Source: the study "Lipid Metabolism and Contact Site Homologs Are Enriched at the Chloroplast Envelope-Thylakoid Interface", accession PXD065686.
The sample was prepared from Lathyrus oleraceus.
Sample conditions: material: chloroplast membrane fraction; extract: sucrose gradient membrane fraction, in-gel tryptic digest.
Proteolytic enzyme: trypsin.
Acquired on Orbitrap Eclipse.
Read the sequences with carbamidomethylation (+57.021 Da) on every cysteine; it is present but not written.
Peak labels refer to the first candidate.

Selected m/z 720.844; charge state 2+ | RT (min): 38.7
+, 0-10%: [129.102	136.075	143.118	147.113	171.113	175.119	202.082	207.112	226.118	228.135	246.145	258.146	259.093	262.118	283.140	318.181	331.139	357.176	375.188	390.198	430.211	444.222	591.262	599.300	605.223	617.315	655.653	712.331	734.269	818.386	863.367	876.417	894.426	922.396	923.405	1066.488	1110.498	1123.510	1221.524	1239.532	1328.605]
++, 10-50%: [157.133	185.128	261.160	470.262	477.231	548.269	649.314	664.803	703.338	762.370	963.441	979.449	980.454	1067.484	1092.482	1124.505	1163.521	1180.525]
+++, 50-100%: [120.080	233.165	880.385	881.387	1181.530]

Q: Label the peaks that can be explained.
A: 120.080 is imm F | 129.102 is y1-H2O+ | 147.113 is y1+ | 202.082 is int. SN | 233.165 is a2+ | 258.146 is y2-H2O+ | 261.160 is b2+ | 262.118 is int. FGG | 318.181 is b3+ | 390.198 is y3+ | 444.222 is b5-H2O+ | 477.231 is y4+ | 548.269 is y5+ | 649.314 is y6+ | 712.331 is precursor-NH3++ | 863.367 is y8-NH3+ | 880.385 is y8+ | 979.449 is y9+ | 1066.488 is y10+ | 1123.510 is y11+ | 1180.525 is y12+

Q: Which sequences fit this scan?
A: LFGGSVCATASNEK 0.99

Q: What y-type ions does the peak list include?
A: y1, y3, y4, y5, y6, y8, y9, y10, y11 and y12.

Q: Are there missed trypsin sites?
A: Zero.